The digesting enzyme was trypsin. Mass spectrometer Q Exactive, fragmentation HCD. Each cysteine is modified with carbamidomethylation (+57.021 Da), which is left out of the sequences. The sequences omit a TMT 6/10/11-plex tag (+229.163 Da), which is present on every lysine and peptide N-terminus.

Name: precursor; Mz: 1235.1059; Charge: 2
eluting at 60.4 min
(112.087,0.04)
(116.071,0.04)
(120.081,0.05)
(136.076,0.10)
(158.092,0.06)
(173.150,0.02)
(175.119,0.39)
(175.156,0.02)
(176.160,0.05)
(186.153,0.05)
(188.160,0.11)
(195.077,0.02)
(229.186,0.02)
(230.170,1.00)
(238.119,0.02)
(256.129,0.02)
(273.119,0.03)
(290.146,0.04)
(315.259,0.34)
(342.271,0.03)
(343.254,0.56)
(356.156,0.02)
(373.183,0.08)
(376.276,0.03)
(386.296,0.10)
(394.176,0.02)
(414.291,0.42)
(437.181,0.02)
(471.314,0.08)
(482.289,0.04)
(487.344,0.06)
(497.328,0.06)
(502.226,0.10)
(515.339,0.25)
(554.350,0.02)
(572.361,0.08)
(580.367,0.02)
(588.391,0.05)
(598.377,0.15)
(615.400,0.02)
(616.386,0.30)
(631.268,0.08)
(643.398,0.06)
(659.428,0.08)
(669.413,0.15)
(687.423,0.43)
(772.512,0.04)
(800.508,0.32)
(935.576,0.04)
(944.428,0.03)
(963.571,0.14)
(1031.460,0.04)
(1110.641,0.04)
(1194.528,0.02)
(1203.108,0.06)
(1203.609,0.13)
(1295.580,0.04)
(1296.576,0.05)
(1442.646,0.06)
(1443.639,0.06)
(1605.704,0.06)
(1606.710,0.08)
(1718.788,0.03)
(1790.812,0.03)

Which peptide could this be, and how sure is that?
LATTALYFTYSALEEEM[Oxidation]DR
Chance of being right: 0.99

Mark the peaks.
m/z 175.119: y1
m/z 290.146: y2
m/z 437.181: y3
m/z 343.254: b1
m/z 414.291: b2
m/z 515.339: b3
m/z 616.386: b4
m/z 687.423: b5
m/z 800.508: b6
m/z 963.571: b7
m/z 1110.641: b8
m/z 158.092: y1-NH3
m/z 273.119: y2-NH3
m/z 373.183: y3-CH4SO
m/z 502.226: y4-CH4SO
m/z 631.268: y5-CH4SO
m/z 944.428: y8-CH4SO
m/z 1031.460: y9-CH4SO
m/z 1194.528: y10-CH4SO
m/z 1295.580: y11-CH4SO
m/z 1442.646: y12-CH4SO
m/z 1605.704: y13-CH4SO
m/z 1718.788: y14-CH4SO
m/z 497.328: b3-H2O
m/z 598.377: b4-H2O
m/z 669.413: b5-H2O
m/z 315.259: a1
m/z 386.296: a2
m/z 487.344: a3
m/z 588.391: a4
m/z 659.428: a5
m/z 772.512: a6
m/z 935.576: a7
m/z 1203.108: p-CH4SO++
m/z 112.087: immonium R-NH3
m/z 120.081: immonium F
m/z 136.076: immonium Y
m/z 230.170: cleaved tag
m/z 1203.609: p-CH4SO++ isotope
m/z 1296.576: y11-CH4SO isotope
m/z 1443.639: y12-CH4SO isotope
m/z 1606.710: y13-CH4SO isotope

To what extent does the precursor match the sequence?
theoretical_mz=1235.1065; error=-0.5 ppm.

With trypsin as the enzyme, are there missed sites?
No missed cleavages.